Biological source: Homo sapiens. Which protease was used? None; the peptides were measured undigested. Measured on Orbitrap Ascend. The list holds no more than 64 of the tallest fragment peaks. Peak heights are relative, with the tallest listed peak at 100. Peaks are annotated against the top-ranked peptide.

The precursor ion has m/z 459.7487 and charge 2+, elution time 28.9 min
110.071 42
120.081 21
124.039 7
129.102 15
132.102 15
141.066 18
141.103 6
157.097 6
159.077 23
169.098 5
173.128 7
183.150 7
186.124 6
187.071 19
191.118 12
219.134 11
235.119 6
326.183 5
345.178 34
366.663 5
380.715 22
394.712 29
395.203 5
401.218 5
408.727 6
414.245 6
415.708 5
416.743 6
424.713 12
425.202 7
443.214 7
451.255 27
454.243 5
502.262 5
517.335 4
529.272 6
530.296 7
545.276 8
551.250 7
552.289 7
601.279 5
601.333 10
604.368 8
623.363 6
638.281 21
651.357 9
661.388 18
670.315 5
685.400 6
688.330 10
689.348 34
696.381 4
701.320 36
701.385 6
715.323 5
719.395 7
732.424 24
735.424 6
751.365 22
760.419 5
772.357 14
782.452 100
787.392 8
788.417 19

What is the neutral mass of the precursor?
917.483 Da = 2 × (m/z − 1.00728).

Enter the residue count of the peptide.
10 residues in total.

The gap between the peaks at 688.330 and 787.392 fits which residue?
Subtraction gives 99.062, which matches the residue mass of valine (V) (99.068).

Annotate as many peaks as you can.
* 132.10 = y1
* 159.08 = a2
* 187.07 = b2
* 517.34 = y5
* 604.37 = y6
* 661.39 = y7
* 670.32 = b8-H2O
* 688.33 = b8
* 732.42 = y8
* 787.39 = b9

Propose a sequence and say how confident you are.
GEAGSGKTVL
Confidence: very strong

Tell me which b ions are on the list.
b2, b8 and b9.

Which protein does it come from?
Baculoviral IAP repeat-containing protein 1 (NAIP, Q13075), residues 470 to 479.

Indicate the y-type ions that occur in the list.
y1, y5, y6, y7 and y8.

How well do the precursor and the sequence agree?
The error is +1.1 ppm, given a calculated m/z of 459.7482.